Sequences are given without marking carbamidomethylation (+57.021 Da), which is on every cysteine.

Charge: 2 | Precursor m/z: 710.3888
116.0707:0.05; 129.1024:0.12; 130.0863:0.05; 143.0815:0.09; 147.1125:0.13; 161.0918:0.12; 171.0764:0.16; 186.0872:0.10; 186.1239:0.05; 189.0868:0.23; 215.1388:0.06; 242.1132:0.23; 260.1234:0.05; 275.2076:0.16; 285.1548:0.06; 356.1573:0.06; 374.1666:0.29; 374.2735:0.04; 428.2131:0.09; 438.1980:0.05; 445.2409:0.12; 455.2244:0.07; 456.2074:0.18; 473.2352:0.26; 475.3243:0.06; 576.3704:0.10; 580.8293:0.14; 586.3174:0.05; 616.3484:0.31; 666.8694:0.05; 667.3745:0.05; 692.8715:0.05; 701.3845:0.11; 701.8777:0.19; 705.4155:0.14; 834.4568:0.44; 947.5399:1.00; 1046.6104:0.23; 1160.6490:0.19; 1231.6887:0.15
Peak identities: y1 +K (147.1125), y2 +K (275.2076), y3 +V (374.2735), y4 +T (475.3243), y5 +T (576.3704), y6 +E (705.4155), y7 +E (834.4568), y8 +L (947.5399), y9 +V (1046.6104), y10 +N (1160.6490), y10++ (580.8293), y11 +A (1231.6887), y11++ (616.3484), y12++ +T (666.8694), b2 +ST (189.0868), b3 +A (260.1234), b4 +N (374.1666), b5 +V (473.2352), b6 +L (586.3174), y1-H2O (129.1024), y1-NH3 (130.0863), b2-H2O (171.0764), b3-H2O (242.1132), b4-H2O (356.1573), b5-H2O (455.2244), b5-NH3 (456.2074), a2 (161.0918), a5 (445.2409), parent-H2O++ (701.3845), parent-NH3++ (701.8777), internal-AN (186.0872), internal-ANV (285.1548), y12++ iso1 (667.3745)
Peptide candidates:
- STANVLEETTVKK | 99%
Modifications: none | Elemental formula: C60H106N16O23 | Error: +1.0 ppm | Matched intensity: 93% | From protein: Remodeling and spacing factor 1 (RSF1, Q96T23) | Position in protein: 266-278 | Neutral mass: 1418.763 Da

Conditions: The sample was obtained from Homo sapiens. Digestion of the proteins employed trypsin. The fragmentation method was HCD.